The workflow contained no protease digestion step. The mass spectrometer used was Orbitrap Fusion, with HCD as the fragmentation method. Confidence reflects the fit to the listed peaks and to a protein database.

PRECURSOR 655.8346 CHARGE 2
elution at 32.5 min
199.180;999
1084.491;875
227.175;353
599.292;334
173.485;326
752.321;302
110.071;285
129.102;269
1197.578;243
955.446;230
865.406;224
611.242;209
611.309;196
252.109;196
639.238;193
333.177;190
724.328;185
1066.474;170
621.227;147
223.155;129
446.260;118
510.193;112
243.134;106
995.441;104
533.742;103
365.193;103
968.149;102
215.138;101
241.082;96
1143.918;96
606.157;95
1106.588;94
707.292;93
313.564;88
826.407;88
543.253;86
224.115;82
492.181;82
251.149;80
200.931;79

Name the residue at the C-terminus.
Alanine, written A.

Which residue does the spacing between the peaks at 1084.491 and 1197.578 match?
Delta = 113.087; match: leucine or isoleucine (L/I) (residue mass 113.084).

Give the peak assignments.
H immonium at 110.07; a2 at 199.18; LE-CO internal at 215.14; HI-CO internal at 223.16; NH-CO internal at 224.12; b2 at 227.18; LE internal at 243.13; HI internal at 251.15; NH internal at 252.11; y3 at 333.18; NHI internal at 365.19; y4 at 446.26; EENH internal at 510.19; y9-H2O++ at 533.74; y10++ at 599.29; b10++ at 611.31; y7 at 826.41; b7 at 865.41; y8 at 955.45; y9-H2O at 1066.47; y9 at 1084.49; b9 at 1106.59; y10 at 1197.58

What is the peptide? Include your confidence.
ILEEENHIKDA, confident, 99%